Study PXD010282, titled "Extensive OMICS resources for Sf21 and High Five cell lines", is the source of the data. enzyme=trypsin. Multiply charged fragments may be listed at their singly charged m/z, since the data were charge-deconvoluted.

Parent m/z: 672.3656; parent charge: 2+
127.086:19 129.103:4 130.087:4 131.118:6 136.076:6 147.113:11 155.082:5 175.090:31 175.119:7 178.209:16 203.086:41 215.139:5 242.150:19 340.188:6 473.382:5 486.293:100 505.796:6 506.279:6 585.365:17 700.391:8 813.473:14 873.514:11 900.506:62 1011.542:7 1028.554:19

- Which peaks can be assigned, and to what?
  - y1 +K, 147.113
- y4 +PLE, 486.293
- y5 +V, 585.365
- y6 +D, 700.391
- y7 +I, 813.473
- y8 +S, 900.506
- y9 +Q, 1028.554
- b2 +AM, 203.086
- y1-H2O, 129.103
- y1-NH3, 130.087
- y9-NH3, 1011.542
- y9-NH3++, 506.279
- a2, 175.090
- int LQ, 242.150
- int PLE, 340.188

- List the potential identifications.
  AMLQSIDVPLEK (firm, 99%)